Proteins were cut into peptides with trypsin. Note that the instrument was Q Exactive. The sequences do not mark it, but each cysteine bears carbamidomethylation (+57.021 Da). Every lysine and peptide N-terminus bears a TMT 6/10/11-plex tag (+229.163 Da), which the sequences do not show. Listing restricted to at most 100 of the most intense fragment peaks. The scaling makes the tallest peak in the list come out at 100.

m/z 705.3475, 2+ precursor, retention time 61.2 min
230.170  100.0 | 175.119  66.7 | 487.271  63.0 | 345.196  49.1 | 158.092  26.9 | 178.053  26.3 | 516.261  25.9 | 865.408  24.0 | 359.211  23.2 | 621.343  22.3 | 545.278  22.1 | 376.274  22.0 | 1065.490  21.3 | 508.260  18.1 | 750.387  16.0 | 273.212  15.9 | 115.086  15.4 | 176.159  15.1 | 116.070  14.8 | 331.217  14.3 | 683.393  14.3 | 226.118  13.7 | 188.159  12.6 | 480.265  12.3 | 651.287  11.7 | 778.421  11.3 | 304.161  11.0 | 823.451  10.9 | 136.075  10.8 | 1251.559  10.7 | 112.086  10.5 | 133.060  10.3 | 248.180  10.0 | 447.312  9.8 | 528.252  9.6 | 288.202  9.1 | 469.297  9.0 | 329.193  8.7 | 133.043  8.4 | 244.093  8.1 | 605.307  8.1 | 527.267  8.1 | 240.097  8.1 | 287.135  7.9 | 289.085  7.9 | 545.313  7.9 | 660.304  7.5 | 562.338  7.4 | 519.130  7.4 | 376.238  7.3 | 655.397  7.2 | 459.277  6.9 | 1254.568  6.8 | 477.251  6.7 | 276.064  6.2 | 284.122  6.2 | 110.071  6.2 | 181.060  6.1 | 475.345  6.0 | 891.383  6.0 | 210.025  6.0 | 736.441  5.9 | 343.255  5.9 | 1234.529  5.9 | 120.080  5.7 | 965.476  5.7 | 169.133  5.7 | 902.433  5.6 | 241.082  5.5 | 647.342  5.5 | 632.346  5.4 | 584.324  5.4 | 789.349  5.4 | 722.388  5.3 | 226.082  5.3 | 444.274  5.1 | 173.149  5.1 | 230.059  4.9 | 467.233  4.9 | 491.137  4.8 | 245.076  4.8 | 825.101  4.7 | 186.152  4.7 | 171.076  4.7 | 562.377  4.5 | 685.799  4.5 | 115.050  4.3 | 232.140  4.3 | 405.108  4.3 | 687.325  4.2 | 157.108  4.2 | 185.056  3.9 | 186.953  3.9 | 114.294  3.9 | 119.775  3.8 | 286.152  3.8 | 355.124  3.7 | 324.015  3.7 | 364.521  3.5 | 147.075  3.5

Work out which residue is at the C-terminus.
Arginine (R).

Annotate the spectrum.
R-17 immonium 112.086
Y immonium 136.075
y1-18 157.108
y1-17 158.092
y1 175.119
cleaved tag 230.170
y2 232.140
b1 345.196
a2 480.265
b2 508.260
y5-17 528.252
y5 545.278
b3 621.343
y6 660.304
a4 722.388
b4 750.387
y7 789.349
b5 865.408
y8 902.433
y9 1065.490

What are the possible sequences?
- DYLEDQQGGR | secure